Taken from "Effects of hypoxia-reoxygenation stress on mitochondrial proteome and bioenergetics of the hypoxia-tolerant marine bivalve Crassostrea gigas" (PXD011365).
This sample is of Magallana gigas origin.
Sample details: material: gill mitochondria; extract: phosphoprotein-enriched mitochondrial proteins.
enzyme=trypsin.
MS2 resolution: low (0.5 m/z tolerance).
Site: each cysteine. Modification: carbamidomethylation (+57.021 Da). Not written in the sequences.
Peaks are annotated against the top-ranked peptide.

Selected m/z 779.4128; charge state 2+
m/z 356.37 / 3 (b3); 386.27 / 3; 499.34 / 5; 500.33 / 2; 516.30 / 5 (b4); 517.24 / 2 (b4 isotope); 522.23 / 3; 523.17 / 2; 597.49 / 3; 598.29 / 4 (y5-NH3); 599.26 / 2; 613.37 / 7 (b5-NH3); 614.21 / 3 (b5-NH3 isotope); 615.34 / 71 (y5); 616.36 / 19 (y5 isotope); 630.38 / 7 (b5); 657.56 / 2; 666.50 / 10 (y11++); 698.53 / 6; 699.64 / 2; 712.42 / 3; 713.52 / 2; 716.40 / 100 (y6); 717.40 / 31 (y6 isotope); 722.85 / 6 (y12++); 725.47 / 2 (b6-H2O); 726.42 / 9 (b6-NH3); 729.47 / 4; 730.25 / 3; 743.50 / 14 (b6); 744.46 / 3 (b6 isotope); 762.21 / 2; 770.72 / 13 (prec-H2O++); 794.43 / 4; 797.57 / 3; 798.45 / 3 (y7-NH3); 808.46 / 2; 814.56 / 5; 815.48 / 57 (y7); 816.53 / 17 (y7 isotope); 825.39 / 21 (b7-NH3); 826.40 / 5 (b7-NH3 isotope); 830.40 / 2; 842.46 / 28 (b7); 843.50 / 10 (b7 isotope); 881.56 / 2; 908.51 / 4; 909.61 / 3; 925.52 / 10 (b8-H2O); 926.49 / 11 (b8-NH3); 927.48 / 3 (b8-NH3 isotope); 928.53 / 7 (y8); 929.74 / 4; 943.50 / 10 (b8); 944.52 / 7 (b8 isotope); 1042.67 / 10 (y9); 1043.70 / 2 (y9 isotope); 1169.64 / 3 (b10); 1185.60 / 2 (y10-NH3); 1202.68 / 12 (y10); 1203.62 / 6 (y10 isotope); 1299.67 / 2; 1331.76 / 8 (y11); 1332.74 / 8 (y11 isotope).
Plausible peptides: {"ILECNLVTPEELK": 0.99}
Elemental formula: C68H116N16O23S | Error: -0.6 ppm | Bonds covered: 9 of 12 | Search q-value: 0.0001